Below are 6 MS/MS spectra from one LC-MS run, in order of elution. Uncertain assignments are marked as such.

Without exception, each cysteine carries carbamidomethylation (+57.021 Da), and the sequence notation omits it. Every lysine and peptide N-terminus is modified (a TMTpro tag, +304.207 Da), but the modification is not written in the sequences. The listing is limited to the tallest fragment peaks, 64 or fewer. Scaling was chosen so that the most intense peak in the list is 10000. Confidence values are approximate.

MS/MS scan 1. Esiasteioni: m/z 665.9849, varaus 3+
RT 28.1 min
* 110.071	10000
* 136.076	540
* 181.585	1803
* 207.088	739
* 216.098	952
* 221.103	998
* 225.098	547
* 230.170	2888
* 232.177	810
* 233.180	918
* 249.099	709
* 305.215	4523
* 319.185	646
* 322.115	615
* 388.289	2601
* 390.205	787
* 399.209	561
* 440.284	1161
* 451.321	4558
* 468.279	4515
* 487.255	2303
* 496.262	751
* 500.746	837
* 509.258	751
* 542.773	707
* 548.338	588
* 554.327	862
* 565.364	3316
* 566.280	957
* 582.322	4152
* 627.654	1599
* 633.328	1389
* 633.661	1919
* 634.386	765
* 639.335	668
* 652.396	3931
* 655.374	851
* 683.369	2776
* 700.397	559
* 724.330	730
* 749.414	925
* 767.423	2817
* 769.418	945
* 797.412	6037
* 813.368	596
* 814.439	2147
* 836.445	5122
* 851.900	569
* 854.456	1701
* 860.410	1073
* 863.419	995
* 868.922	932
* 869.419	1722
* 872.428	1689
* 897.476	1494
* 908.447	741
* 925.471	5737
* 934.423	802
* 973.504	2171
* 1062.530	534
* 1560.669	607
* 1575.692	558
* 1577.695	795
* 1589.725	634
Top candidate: YNTNQHS[Phospho]DSNK
Chance of being right: 0.99
Chemical formula: C68[13C]14H129N20[15N]4O31P | Bonds covered: 10 of 10 | Residues the ladder does not order: none
Labelled peaks:
* 110.071	10000 <Imm-H>
* 136.076	540 <Imm-Y>
* 181.585	1803 <none>
* 207.088	739 <none>
* 216.098	952 <internal NT>
* 221.103	998 <none>
* 225.098	547 <none>
* 230.170	2888 <none>
* 232.177	810 <none>
* 233.180	918 <none>
* 249.099	709 <none>
* 305.215	4523 <cleaved tag>
* 319.185	646 <none>
* 322.115	615 <none>
* 388.289	2601 <none>
* 390.205	787 <none>
* 399.209	561 <none>
* 440.284	1161 <a1+>
* 451.321	4558 <y1+>
* 468.279	4515 <b1+>
* 487.255	2303 <y6-H3PO4++>
* 496.262	751 <none>
* 500.746	837 <none>
* 509.258	751 <none>
* 542.773	707 <none>
* 548.338	588 <y2-NH3+>
* 554.327	862 <a2+>
* 565.364	3316 <y2+>
* 566.280	957 <b7-H3PO4++>
* 582.322	4152 <b2+>
* 627.654	1599 <none>
* 633.328	1389 <precursor-H3PO4+++>
* 633.661	1919 <precursor-H3PO4+++ 13C>
* 634.386	765 <y3-H2O+>
* 639.335	668 <none>
* 652.396	3931 <y3+>
* 655.374	851 <a3+>
* 683.369	2776 <b3+>
* 700.397	559 <none>
* 724.330	730 <b10-H3PO4++>
* 749.414	925 <y4-H2O+>
* 767.423	2817 <y4+>
* 769.418	945 <a4+>
* 797.412	6037 <b4+>
* 813.368	596 <none>
* 814.439	2147 <none>
* 836.445	5122 <y5-H3PO4+>
* 851.900	569 <none>
* 854.456	1701 <none>
* 860.410	1073 <none>
* 863.419	995 <none>
* 868.922	932 <none>
* 869.419	1722 <none>
* 872.428	1689 <none>
* 897.476	1494 <a5+>
* 908.447	741 <b5-NH3+>
* 925.471	5737 <b5+>
* 934.423	802 <y5+>
* 973.504	2171 <y6-H3PO4+>
* 1062.530	534 <b6+>
* 1560.669	607 <none>
* 1575.692	558 <none>
* 1577.695	795 <none>
* 1589.725	634 <none>

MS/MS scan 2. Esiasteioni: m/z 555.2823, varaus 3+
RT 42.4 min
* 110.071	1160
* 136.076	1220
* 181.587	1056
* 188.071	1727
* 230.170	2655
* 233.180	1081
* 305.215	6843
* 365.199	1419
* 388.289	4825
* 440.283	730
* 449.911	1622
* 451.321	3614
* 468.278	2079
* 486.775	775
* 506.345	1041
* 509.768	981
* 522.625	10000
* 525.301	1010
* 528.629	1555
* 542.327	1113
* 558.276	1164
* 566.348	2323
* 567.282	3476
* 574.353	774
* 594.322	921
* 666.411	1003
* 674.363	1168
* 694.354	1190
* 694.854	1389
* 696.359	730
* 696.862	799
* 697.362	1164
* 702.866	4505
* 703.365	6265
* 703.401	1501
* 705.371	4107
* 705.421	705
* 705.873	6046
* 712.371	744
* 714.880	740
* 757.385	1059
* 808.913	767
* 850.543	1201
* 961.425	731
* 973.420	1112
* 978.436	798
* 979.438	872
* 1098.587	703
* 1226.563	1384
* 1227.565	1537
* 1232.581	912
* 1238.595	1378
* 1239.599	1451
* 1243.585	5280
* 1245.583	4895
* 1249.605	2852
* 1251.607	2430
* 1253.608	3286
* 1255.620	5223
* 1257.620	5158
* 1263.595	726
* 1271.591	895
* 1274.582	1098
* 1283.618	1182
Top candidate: YGS[Phospho]YSRDK
Chance of being right: 0.98
Chemical formula: C58[13C]14H113N14[15N]4O24P | Bonds covered: 5 of 7 | Residues the ladder does not order: Y4-R6
Labelled peaks:
* 110.071	1160 <none>
* 136.076	1220 <Imm-Y>
* 181.587	1056 <none>
* 188.071	1727 <none>
* 230.170	2655 <none>
* 233.180	1081 <none>
* 305.215	6843 <cleaved tag>
* 365.199	1419 <none>
* 388.289	4825 <none>
* 440.283	730 <a1+>
* 449.911	1622 <none>
* 451.321	3614 <y1+>
* 468.278	2079 <b1+>
* 486.775	775 <y5++>
* 506.345	1041 <none>
* 509.768	981 <none>
* 522.625	10000 <precursor-H3PO4+++>
* 525.301	1010 <b2+>
* 528.629	1555 <none>
* 542.327	1113 <none>
* 558.276	1164 <b7-H3PO4++>
* 566.348	2323 <y2+>
* 567.282	3476 <none>
* 574.353	774 <none>
* 594.322	921 <b3-H3PO4+>
* 666.411	1003 <none>
* 674.363	1168 <none>
* 694.354	1190 <none>
* 694.854	1389 <none>
* 696.359	730 <none>
* 696.862	799 <none>
* 697.362	1164 <none>
* 702.866	4505 <none>
* 703.365	6265 <none>
* 703.401	1501 <none>
* 705.371	4107 <none>
* 705.421	705 <y3-NH3+>
* 705.873	6046 <none>
* 712.371	744 <none>
* 714.880	740 <none>
* 757.385	1059 <b4-H3PO4+>
* 808.913	767 <none>
* 850.543	1201 <none>
* 961.425	731 <none>
* 973.420	1112 <none>
* 978.436	798 <none>
* 979.438	872 <none>
* 1098.587	703 <y7-H3PO4+>
* 1226.563	1384 <none>
* 1227.565	1537 <none>
* 1232.581	912 <none>
* 1238.595	1378 <none>
* 1239.599	1451 <none>
* 1243.585	5280 <none>
* 1245.583	4895 <none>
* 1249.605	2852 <none>
* 1251.607	2430 <none>
* 1253.608	3286 <none>
* 1255.620	5223 <none>
* 1257.620	5158 <none>
* 1263.595	726 <none>
* 1271.591	895 <none>
* 1274.582	1098 <none>
* 1283.618	1182 <none>

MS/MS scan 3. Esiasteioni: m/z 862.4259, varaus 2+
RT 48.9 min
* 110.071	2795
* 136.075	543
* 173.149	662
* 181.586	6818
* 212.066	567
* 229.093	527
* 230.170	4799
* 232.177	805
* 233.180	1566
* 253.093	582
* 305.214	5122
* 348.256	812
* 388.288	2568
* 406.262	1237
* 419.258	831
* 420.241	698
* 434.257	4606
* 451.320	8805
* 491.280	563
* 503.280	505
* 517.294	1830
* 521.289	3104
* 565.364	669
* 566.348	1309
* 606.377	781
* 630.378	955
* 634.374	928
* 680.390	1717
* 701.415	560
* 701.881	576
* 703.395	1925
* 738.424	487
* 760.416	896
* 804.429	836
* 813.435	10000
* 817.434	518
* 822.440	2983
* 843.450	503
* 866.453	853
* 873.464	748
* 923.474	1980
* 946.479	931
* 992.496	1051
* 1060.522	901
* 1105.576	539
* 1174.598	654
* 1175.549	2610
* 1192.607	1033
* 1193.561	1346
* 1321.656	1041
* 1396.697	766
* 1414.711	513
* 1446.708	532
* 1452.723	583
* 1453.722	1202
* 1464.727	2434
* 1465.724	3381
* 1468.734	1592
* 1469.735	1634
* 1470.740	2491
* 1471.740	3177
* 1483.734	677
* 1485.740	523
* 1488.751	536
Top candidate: ESLS[Phospho]GGENDK
Chance of being right: 0.99
Chemical formula: C56[13C]14H117N14[15N]4O29P | Bonds covered: 8 of 9 | Residues the ladder does not order: G6-E7
Labelled peaks:
* 110.071	2795 <none>
* 136.075	543 <none>
* 173.149	662 <none>
* 181.586	6818 <none>
* 212.066	567 <none>
* 229.093	527 <none>
* 230.170	4799 <none>
* 232.177	805 <none>
* 233.180	1566 <none>
* 253.093	582 <none>
* 305.214	5122 <cleaved tag>
* 348.256	812 <none>
* 388.288	2568 <none>
* 406.262	1237 <a1+>
* 419.258	831 <none>
* 420.241	698 <none>
* 434.257	4606 <b1+>
* 451.320	8805 <y1+>
* 491.280	563 <none>
* 503.280	505 <b2-H2O+>
* 517.294	1830 <none>
* 521.289	3104 <b2+>
* 565.364	669 <none>
* 566.348	1309 <y2+>
* 606.377	781 <a3+>
* 630.378	955 <none>
* 634.374	928 <b3+>
* 680.390	1717 <y3+>
* 701.415	560 <none>
* 701.881	576 <none>
* 703.395	1925 <b4-H3PO4+>
* 738.424	487 <none>
* 760.416	896 <b5-H3PO4+>
* 804.429	836 <none>
* 813.435	10000 <precursor-H3PO4++>
* 817.434	518 <b6-H3PO4+>
* 822.440	2983 <none>
* 843.450	503 <none>
* 866.453	853 <y5+>
* 873.464	748 <none>
* 923.474	1980 <y6+>
* 946.479	931 <b7-H3PO4+>
* 992.496	1051 <y7-H3PO4+>
* 1060.522	901 <b8-H3PO4+>
* 1105.576	539 <y8-H3PO4+>
* 1174.598	654 <none>
* 1175.549	2610 <b9-H3PO4+>
* 1192.607	1033 <y9-H3PO4+>
* 1193.561	1346 <none>
* 1321.656	1041 <none>
* 1396.697	766 <none>
* 1414.711	513 <none>
* 1446.708	532 <none>
* 1452.723	583 <none>
* 1453.722	1202 <none>
* 1464.727	2434 <none>
* 1465.724	3381 <none>
* 1468.734	1592 <none>
* 1469.735	1634 <none>
* 1470.740	2491 <none>
* 1471.740	3177 <none>
* 1483.734	677 <none>
* 1485.740	523 <none>
* 1488.751	536 <none>

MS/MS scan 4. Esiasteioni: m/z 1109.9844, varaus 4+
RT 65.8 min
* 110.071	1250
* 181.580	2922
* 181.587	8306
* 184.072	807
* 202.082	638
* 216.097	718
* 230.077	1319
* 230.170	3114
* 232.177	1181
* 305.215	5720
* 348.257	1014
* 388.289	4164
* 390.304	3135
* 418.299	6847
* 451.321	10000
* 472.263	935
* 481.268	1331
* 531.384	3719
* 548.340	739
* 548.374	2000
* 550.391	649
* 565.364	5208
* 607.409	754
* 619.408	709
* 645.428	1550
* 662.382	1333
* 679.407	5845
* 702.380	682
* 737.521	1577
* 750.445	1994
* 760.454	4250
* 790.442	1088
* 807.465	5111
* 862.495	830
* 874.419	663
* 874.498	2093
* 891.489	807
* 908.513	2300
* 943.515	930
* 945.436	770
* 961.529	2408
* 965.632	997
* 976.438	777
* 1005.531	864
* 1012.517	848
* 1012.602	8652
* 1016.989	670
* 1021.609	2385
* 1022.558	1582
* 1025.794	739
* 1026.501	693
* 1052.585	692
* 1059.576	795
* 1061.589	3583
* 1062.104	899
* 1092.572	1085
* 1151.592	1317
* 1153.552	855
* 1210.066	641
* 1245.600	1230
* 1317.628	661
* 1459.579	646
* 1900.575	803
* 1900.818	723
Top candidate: IINDNSMNS[Phospho]SNNHFREGS[Phospho]NVNSCTEENTGANNK
Chance of being right: 0.15
Also possible: IINDNSMNS[Phospho]S[Phospho]NNHFREGSNVNSCTEENTGANNK (prob. 0.15); IINDNSMNSS[Phospho]NNHFREGS[Phospho]NVNSCTEENTGANNK (prob. 0.10); IINDNSMNS[Phospho]SNNHFREGSNVNS[Phospho]CTEENTGANNK (prob. 0.10)
Same sequence; the site is what is uncertain.
Labelled peaks, taking the likeliest candidate:
* 110.071	1250 <Imm-H>
* 181.580	2922 <none>
* 181.587	8306 <none>
* 184.072	807 <internal NS-H2O>
* 202.082	638 <internal NS>
* 216.097	718 <internal NT>
* 230.077	1319 <internal ND>
* 230.170	3114 <none>
* 232.177	1181 <none>
* 305.215	5720 <cleaved tag>
* 348.257	1014 <none>
* 388.289	4164 <none>
* 390.304	3135 <a1+>
* 418.299	6847 <b1+>
* 451.321	10000 <y1+>
* 472.263	935 <none>
* 481.268	1331 <none>
* 531.384	3719 <b2+>
* 548.340	739 <y2-NH3+>
* 548.374	2000 <none>
* 550.391	649 <none>
* 565.364	5208 <y2+>
* 607.409	754 <none>
* 619.408	709 <none>
* 645.428	1550 <b3+>
* 662.382	1333 <y3-NH3+>
* 679.407	5845 <y3+>
* 702.380	682 <none>
* 737.521	1577 <none>
* 750.445	1994 <y4+>
* 760.454	4250 <b4+>
* 790.442	1088 <y5-NH3+>
* 807.465	5111 <y5+>
* 862.495	830 <none>
* 874.419	663 <none>
* 874.498	2093 <b5+>
* 891.489	807 <y6-NH3+>
* 908.513	2300 <y6+>
* 943.515	930 <b6-H2O+>
* 945.436	770 <none>
* 961.529	2408 <b6+>
* 965.632	997 <none>
* 976.438	777 <none>
* 1005.531	864 <y7-NH3+>
* 1012.517	848 <none>
* 1012.602	8652 <none>
* 1016.989	670 <none>
* 1021.609	2385 <none>
* 1022.558	1582 <y7+>
* 1025.794	739 <none>
* 1026.501	693 <none>
* 1052.585	692 <none>
* 1059.576	795 <none>
* 1061.589	3583 <none>
* 1062.104	899 <none>
* 1092.572	1085 <b7+>
* 1151.592	1317 <y8+>
* 1153.552	855 <none>
* 1210.066	641 <none>
* 1245.600	1230 <none>
* 1317.628	661 <none>
* 1459.579	646 <none>
* 1900.575	803 <none>
* 1900.818	723 <none>

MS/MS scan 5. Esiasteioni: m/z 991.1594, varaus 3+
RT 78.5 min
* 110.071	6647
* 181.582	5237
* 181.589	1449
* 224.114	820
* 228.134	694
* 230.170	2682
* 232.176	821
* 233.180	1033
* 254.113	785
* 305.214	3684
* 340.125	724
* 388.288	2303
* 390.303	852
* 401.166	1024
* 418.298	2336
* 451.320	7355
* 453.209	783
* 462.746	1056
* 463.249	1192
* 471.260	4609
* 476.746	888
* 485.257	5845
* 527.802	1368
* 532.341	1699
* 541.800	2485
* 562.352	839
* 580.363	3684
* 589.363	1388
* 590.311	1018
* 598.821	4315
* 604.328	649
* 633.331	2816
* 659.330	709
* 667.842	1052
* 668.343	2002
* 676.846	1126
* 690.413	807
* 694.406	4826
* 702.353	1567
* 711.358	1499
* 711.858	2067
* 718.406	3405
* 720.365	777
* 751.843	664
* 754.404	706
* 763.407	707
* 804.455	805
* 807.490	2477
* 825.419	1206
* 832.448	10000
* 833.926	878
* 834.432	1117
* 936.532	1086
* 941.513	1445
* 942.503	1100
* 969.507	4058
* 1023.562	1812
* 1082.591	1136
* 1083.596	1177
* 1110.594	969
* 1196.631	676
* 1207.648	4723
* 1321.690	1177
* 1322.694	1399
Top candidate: LNGENHLNS[Phospho]SSINPSSELNEK
Chance of being right: 0.90
Also possible: LNGENHLNSS[Phospho]SINPSSELNEK (prob. 0.10)
Same sequence; the site is what is uncertain.
Chemical formula: C109[13C]14H202N31[15N]4O47P | Bonds covered: 17 of 20 | Residues the ladder does not order: S9-I12
Labelled peaks, taking the likeliest candidate:
* 110.071	6647 <Imm-H>
* 181.582	5237 <none>
* 181.589	1449 <none>
* 224.114	820 <none>
* 228.134	694 <internal LN>
* 230.170	2682 <none>
* 232.176	821 <none>
* 233.180	1033 <none>
* 254.113	785 <none>
* 305.214	3684 <cleaved tag>
* 340.125	724 <none>
* 388.288	2303 <none>
* 390.303	852 <a1+>
* 401.166	1024 <internal PSSE>
* 418.298	2336 <b1+>
* 451.320	7355 <y1+>
* 453.209	783 <none>
* 462.746	1056 <none>
* 463.249	1192 <none>
* 471.260	4609 <none>
* 476.746	888 <b6-NH3++>
* 485.257	5845 <b6++>
* 527.802	1368 <none>
* 532.341	1699 <b2+>
* 541.800	2485 <b7++>
* 562.352	839 <y2-H2O+>
* 580.363	3684 <y2+>
* 589.363	1388 <b3+>
* 590.311	1018 <b8-NH3++>
* 598.821	4315 <b8++>
* 604.328	649 <y8++>
* 633.331	2816 <b9-H3PO4++>
* 659.330	709 <none>
* 667.842	1052 <none>
* 668.343	2002 <none>
* 676.846	1126 <b10-H3PO4++>
* 690.413	807 <a4+>
* 694.406	4826 <y3+>
* 702.353	1567 <none>
* 711.358	1499 <none>
* 711.858	2067 <none>
* 718.406	3405 <b4+>
* 720.365	777 <b11-H3PO4++>
* 751.843	664 <none>
* 754.404	706 <none>
* 763.407	707 <none>
* 804.455	805 <a5+>
* 807.490	2477 <y4+>
* 825.419	1206 <none>
* 832.448	10000 <b5+>
* 833.926	878 <b13-H3PO4++>
* 834.432	1117 <b13-H3PO4++ 13C>
* 936.532	1086 <y5+>
* 941.513	1445 <a6+>
* 942.503	1100 <none>
* 969.507	4058 <b6+>
* 1023.562	1812 <y6+>
* 1082.591	1136 <b7+>
* 1083.596	1177 <b7+ 13C>
* 1110.594	969 <y7+>
* 1196.631	676 <b8+>
* 1207.648	4723 <y8+>
* 1321.690	1177 <y9+>
* 1322.694	1399 <y9+ 13C>

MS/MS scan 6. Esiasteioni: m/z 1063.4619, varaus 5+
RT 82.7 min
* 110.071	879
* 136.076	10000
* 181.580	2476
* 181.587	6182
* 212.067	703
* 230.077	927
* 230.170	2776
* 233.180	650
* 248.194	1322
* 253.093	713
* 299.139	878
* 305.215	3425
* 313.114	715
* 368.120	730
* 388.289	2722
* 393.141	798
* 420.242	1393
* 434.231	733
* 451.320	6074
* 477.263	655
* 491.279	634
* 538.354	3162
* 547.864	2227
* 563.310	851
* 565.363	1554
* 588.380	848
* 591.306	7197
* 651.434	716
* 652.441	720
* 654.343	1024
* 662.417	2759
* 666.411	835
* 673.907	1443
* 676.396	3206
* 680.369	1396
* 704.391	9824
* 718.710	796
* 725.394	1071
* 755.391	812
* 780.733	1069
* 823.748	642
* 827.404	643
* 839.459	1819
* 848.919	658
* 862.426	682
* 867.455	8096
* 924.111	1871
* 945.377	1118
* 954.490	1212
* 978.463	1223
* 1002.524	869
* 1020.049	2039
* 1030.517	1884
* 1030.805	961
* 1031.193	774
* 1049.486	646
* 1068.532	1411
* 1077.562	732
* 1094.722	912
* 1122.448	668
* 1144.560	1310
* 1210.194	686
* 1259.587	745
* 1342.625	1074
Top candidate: DGNIYYNDTINDS[Phospho]S[Phospho]NDDYGEDEADDGYNSRDHDKPNK
Chance of being right: 0.30
Also possible: DGNIYYNDT[Phospho]INDS[Phospho]SNDDYGEDEADDGYNSRDHDKPNK (prob. 0.20); DGNIYYNDT[Phospho]INDSS[Phospho]NDDYGEDEADDGYNSRDHDKPNK (prob. 0.20); DGNIYYNDTINDS[Phospho]SNDDY[Phospho]GEDEADDGYNSRDHDKPNK (prob. 0.10)
Same sequence; the site is what is uncertain.
Labelled peaks, taking the likeliest candidate:
* 110.071	879 <Imm-H>
* 136.076	10000 <Imm-Y>
* 181.580	2476 <none>
* 181.587	6182 <none>
* 212.067	703 <none>
* 230.077	927 <internal ND>
* 230.170	2776 <none>
* 233.180	650 <none>
* 248.194	1322 <none>
* 253.093	713 <internal DH>
* 299.139	878 <none>
* 305.215	3425 <cleaved tag>
* 313.114	715 <none>
* 368.120	730 <internal DHD>
* 388.289	2722 <none>
* 393.141	798 <internal YND>
* 420.242	1393 <b1+>
* 434.231	733 <none>
* 451.320	6074 <y1+>
* 477.263	655 <b2+>
* 491.279	634 <none>
* 538.354	3162 <none>
* 547.864	2227 <y4++>
* 563.310	851 <a3+>
* 565.363	1554 <y2+>
* 588.380	848 <none>
* 591.306	7197 <b3+>
* 651.434	716 <none>
* 652.441	720 <none>
* 654.343	1024 <none>
* 662.417	2759 <y3+>
* 666.411	835 <none>
* 673.907	1443 <y6++>
* 676.396	3206 <a4+>
* 680.369	1396 <y12+++>
* 704.391	9824 <b4+>
* 718.710	796 <y13+++>
* 725.394	1071 <none>
* 755.391	812 <none>
* 780.733	1069 <y15+++>
* 823.748	642 <y16+++>
* 827.404	643 <none>
* 839.459	1819 <a5+>
* 848.919	658 <none>
* 862.426	682 <none>
* 867.455	8096 <b5+>
* 924.111	1871 <y19+++>
* 945.377	1118 <none>
* 954.490	1212 <none>
* 978.463	1223 <y20+++>
* 1002.524	869 <a6+>
* 1020.049	2039 <y12++>
* 1030.517	1884 <b6+>
* 1030.805	961 <none>
* 1031.193	774 <none>
* 1049.486	646 <none>
* 1068.532	1411 <none>
* 1077.562	732 <y13++>
* 1094.722	912 <y4+>
* 1122.448	668 <none>
* 1144.560	1310 <b7+>
* 1210.194	686 <none>
* 1259.587	745 <b8+>
* 1342.625	1074 <b9-H2O+>

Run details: The specimen is from Plasmodium falciparum 3D7. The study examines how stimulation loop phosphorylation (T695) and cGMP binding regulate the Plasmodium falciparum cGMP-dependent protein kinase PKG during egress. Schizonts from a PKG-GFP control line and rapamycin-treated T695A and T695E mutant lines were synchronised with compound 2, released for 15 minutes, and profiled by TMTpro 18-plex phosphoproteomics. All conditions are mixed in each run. Saponin-lysed schizonts, urea extraction, LysC/trypsin digestion, TMTpro 18-plex labelling, SMOAC (TiO2 and Fe-NTA) phosphopeptide enrichment, high-pH reversed-phase fractionation; nanoLC on 50 cm EASY-Spray column, Orbitrap DDA with HCD MS2 and SPS MS3. The sample: strain: 3D7; material: schizonts; treatment: compound 2 for 2 h then washout for 15 min; extract: phosphopeptides (SMOAC TiO2 and Fe-NTA), high pH reversed-phase fraction; tmt mix: PKG-GFP control, pkg T695A and pkg T695E lines (rapamycin treated), 3 biological x 2 technical replicates; fraction: 4. The proteins were cleaved with trypsin. Setup: Orbitrap Eclipse, HCD.